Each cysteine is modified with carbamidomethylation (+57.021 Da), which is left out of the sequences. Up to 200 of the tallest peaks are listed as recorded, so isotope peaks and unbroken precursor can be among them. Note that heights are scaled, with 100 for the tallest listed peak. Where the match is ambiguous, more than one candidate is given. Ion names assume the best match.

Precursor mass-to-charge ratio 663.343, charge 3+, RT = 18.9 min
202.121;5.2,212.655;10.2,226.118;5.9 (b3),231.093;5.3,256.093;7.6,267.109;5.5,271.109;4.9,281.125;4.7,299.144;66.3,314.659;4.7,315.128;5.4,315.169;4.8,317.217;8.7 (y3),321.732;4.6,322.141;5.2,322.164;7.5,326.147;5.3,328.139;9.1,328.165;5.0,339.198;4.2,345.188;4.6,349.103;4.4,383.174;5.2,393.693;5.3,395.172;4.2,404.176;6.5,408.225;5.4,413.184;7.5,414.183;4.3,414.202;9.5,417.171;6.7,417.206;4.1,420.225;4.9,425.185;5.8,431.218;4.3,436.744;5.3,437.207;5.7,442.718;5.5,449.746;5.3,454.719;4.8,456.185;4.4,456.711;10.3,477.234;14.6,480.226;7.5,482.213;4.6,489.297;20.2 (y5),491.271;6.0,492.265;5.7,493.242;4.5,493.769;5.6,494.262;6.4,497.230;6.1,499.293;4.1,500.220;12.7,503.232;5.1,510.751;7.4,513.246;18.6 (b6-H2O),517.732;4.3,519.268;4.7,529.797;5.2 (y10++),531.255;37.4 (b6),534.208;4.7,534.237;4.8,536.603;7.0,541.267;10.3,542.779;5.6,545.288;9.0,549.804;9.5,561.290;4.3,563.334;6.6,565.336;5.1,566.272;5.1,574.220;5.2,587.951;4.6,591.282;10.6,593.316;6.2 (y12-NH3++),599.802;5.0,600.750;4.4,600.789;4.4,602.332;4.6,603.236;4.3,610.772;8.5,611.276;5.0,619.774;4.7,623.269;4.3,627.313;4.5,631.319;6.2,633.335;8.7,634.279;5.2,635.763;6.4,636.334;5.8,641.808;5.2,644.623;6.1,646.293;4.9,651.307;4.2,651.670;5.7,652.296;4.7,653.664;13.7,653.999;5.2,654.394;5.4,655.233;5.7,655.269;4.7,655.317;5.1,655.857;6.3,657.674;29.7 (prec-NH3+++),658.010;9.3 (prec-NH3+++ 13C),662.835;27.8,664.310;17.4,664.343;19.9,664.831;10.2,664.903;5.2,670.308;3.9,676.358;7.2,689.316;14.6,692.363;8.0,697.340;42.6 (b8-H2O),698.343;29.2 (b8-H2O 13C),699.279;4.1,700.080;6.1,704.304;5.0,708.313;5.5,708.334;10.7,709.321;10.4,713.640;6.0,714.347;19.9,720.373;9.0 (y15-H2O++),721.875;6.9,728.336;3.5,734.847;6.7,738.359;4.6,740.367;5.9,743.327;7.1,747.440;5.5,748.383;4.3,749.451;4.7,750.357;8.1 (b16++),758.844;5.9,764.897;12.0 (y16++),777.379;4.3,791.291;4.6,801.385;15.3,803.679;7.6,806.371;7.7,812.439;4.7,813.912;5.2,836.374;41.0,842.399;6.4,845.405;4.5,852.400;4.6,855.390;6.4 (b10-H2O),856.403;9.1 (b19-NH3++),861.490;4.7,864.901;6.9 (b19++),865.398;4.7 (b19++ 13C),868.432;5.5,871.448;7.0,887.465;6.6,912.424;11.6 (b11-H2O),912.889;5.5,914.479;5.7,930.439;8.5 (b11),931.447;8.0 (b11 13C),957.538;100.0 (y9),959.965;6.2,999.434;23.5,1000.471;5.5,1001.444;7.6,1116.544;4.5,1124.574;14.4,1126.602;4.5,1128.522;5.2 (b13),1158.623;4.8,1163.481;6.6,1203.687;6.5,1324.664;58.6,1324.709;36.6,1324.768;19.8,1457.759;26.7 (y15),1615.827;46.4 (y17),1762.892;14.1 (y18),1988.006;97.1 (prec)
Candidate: GS[Dehydrated]VFSAPSASGTPNKETAGLK
Reliability: 25%
Could also be: GSVFS[Dehydrated]APSASGTPNKETAGLK, probability 15%; other, probability 60%

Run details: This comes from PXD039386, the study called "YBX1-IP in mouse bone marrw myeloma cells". Species: Mus musculus. The sample: material: bone marrow myeloma cells; treatment: immunoprecipitation with anti-YBX1 antibody; extract: YBX1 immunoprecipitate, in-gel trypsin digest. Proteins were proteolysed with trypsin. Instrument: Q Exactive HF, CID.